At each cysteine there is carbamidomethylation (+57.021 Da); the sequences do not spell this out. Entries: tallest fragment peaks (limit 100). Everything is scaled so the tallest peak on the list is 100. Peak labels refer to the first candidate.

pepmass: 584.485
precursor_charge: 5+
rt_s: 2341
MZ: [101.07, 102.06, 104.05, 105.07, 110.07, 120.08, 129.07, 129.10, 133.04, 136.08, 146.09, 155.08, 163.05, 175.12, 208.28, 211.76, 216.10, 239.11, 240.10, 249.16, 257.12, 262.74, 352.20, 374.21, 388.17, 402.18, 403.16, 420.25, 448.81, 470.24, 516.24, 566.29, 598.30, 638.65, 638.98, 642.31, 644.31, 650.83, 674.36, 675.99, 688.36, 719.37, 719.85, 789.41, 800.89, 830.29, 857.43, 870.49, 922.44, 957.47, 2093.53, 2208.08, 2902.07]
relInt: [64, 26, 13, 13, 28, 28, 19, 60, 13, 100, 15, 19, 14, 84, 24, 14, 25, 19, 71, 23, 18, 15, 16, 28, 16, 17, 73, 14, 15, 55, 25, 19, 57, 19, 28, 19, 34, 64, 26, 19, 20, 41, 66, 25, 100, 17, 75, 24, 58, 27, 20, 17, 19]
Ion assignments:
a1: 101.07
imm E: 102.06
imm H: 110.07
imm F: 120.08
imm Y: 136.08
y1: 175.12
QS internal: 216.10
b2-H2O: 239.11
b2-NH3: 240.10
b2: 257.12
b3-H2O: 402.18
b3-NH3: 403.16
y4: 470.24
b4-NH3: 516.24
y5: 598.30
y16³⁺: 638.65
y16³⁺ 13C: 638.98
y11-NH3²⁺: 642.31
b5-H2O: 644.31
y11²⁺: 650.83
y13²⁺: 800.89
y14²⁺: 857.43
y16²⁺: 957.47
Sequences that fit:
1. QQYIEQSQAEIYHNRFDAVQSAHR, probable
Mods: none | Molecular formula: C126H188N40O41 | Theoretical neutral mass: 2917.3856 Da | Share of listed intensity explained: 60% | Protein match: Complex I assembly factor TIMMDC1, mitochondrial (TIMMDC1, Q9NPL8) | Residues: 102-125 | Stretches of unproven order: Y3-Q8, A9-E10, Y12-H13, N14-V19, S21-H23

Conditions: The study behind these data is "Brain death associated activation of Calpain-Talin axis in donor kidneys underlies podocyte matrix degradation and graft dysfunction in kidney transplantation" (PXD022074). The material is from Homo sapiens. Experimental condition: run type: fraction series; material: kidney cortex biopsy, pooled; fraction: gel slice 17. Protein digestion was performed with trypsin. Measured on Q Exactive HF.